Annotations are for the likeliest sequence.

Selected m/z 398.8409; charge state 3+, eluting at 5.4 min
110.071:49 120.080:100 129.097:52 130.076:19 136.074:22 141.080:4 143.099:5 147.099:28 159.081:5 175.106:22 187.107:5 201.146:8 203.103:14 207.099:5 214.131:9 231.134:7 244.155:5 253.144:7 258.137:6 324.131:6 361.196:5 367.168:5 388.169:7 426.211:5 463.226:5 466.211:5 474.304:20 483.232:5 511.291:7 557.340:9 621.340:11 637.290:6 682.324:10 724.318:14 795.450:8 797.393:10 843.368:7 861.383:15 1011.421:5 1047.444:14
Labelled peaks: 637.290 y(5), 724.318 y(6), 861.383 y(7), 1047.444 y(9), 843.368 y(7)-H2O, 324.131 internal-GEH, 110.071 immonium H, 120.080 immonium F
Peptide call: FGEHSTEMEK
Estimated confidence: fairly high
Modified residues: none
Formula: C50H75N13O19S
Monoisotopic mass: 1193.5023 Da
Precursor error: -1.2 ppm
Intensity explained: 38%
Backbone bonds with an ion: 4 of 9
Order not fixed by the main ion series: G2-E3, T6-K10

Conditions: For digestion, trypsin was used.